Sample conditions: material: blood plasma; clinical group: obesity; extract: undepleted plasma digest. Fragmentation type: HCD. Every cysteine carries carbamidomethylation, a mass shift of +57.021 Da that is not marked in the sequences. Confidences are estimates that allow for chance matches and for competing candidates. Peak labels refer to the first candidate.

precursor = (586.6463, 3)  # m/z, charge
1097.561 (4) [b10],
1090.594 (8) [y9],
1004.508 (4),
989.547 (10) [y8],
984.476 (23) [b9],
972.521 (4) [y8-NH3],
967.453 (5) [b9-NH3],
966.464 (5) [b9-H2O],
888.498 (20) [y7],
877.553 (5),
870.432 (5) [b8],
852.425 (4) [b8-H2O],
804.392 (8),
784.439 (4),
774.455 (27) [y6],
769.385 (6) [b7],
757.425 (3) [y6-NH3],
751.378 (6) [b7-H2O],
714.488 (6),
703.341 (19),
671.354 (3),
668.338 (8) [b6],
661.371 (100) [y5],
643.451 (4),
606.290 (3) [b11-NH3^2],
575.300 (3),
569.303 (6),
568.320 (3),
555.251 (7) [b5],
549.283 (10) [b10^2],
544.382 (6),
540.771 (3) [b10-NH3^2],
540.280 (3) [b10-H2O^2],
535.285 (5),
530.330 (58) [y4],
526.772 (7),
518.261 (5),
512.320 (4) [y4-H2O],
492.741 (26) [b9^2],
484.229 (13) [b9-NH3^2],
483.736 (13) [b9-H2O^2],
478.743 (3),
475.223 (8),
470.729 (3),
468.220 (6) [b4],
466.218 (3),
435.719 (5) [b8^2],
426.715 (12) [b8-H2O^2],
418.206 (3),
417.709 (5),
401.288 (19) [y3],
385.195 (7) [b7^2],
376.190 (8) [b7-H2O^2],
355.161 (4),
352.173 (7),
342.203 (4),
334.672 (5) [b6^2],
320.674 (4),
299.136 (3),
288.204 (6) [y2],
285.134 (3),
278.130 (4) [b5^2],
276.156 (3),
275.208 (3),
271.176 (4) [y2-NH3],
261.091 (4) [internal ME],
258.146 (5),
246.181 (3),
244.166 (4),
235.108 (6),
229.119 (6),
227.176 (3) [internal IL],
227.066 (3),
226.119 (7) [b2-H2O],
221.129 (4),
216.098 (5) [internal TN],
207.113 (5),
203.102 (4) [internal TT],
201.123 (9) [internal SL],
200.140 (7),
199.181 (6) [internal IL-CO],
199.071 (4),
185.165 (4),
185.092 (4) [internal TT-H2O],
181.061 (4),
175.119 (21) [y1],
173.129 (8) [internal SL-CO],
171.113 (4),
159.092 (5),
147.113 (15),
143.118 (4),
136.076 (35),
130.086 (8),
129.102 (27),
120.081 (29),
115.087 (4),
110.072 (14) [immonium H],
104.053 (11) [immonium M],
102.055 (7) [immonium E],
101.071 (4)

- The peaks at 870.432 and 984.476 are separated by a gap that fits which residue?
  gap=114.044; residue=asparagine (N); residue mass=114.043

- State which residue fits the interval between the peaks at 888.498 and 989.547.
  The difference is 101.049, which corresponds to threonine (T), residue mass 101.048.

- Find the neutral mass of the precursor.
  Neutral mass: 1756.917 Da; formula: (m/z − 1.00728) × 3.

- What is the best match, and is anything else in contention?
  KDSHSLTTNIMEILR [high]

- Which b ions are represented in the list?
  b4, b5, b6, b7, b8, b9 and b10.

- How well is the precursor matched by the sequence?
  m/z (calc) = 586.6453; error = +1.6 ppm.

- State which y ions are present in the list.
  y1, y2, y3, y4, y5, y6, y7, y8 and y9.